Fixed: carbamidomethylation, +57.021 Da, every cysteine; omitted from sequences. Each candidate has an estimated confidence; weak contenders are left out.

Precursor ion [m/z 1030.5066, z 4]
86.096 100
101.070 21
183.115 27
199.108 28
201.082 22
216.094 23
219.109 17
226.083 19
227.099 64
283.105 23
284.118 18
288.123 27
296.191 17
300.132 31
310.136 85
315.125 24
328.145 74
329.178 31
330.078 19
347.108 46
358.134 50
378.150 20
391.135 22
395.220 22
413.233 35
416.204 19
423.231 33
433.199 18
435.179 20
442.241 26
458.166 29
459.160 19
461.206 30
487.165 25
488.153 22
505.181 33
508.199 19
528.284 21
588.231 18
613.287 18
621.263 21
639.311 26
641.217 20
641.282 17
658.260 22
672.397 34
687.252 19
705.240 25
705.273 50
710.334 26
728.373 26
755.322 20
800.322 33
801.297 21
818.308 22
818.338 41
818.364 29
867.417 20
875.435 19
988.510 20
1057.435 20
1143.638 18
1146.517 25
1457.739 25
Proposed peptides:
#1 NDQM[+15.9949]AELLSGALAPETLSEAFIAICGEQLDENGQNLIK (0.60)
#2 something unlisted (0.40)
Measured neutral mass: 4117.997 Da
Fragment ions: 672.40 [y(6)+]; 1457.74 [y(13)+]; 358.13 [b(3)+ +NDQ]; 705.24 [b(6)+ +M[+15.9949]AE]; 818.34 [b(7)+ +L]; 1146.52 [b(11)+]; 487.17 [b(4)-H2O+]; 488.15 [b(4)-NH3+]; 687.25 [b(6)-H2O+]; 800.32 [b(7)-H2O+]; 801.30 [b(7)-NH3+]; 867.42 [b(8)-CH4SO+]; 300.13 [int. NGQ]; 461.21 [int. M[+15.9949]AEL]; 86.10 [immonium L/I]; 101.07 [immonium Q]

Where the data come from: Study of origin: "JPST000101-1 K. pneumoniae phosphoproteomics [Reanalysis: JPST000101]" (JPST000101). The sample was prepared from Klebsiella pneumoniae. Phosphoproteomics of bacteria using a phosphopeptide enrichment protocol designed to identify over 1000 phosphopeptides from a single bacterial sample, used to define serine/threonine phosphorylation motifs. Experimental condition: extract: phosphopeptide enrichment. The enzyme used for digestion was trypsin. The instrument was TripleTOF 5600.